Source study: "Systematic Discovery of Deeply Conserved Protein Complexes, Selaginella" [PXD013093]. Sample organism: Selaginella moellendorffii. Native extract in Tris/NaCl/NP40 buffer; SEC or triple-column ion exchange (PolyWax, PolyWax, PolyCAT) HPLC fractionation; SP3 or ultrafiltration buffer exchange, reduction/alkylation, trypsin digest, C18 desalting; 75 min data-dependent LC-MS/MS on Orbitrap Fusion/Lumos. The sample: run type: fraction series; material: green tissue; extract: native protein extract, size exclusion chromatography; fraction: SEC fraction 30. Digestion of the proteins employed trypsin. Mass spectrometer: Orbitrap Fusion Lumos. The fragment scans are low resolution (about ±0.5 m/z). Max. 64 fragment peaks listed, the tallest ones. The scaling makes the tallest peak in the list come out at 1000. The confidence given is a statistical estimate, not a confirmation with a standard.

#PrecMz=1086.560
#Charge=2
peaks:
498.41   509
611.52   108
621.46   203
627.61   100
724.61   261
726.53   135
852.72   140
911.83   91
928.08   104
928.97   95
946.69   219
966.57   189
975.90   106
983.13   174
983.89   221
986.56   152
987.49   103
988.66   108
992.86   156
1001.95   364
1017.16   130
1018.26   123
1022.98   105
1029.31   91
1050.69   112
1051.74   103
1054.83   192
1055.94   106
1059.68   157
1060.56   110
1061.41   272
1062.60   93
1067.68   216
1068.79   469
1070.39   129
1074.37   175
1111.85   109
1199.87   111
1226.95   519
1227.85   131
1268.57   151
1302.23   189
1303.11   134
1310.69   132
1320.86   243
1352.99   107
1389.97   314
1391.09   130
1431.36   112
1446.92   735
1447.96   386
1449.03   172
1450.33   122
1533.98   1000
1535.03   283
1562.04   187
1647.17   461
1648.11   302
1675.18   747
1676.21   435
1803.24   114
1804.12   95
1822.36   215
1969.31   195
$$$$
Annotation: y4+ 498.41, y5+ +I 611.52, y6+ +L 724.61, y7+ +Q 852.72, y8+ +M 983.89, y9+ +Q 1111.85, y10+ +D 1226.95, y11+ +Y 1389.97, y12+ +G 1446.92, y13+ +S 1533.98, y14+ +L 1647.17, y16+ +GV 1803.24, y19++ +AGA 1001.95, b9+ 726.53, b11+ +GY 946.69, b14+ +DQM 1320.86, b16+ +QL 1562.04, b17+ +I 1675.18, b18+ +F 1822.36, b19+ +F 1969.31, b8-H2O+ 621.46, y10+ isotope 1227.85, y11+ isotope 1391.09, y12+ isotope 1447.96, y13+ isotope 1535.03, y14+ isotope 1648.11, b17+ isotope 1676.21
Peptide: AVAGAGVLSGYDQMQLIFFGK
Chance of being right: 99%
Theoretical neutral mass: 2171.1085 Da
Explained intensity: 62%
Bonds covered: 15 of 20
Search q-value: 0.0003
Protein's organism: Selaginella moellendorffii
Order taken from the database: A1-V2, A3-A5, G6-V7, G20-K21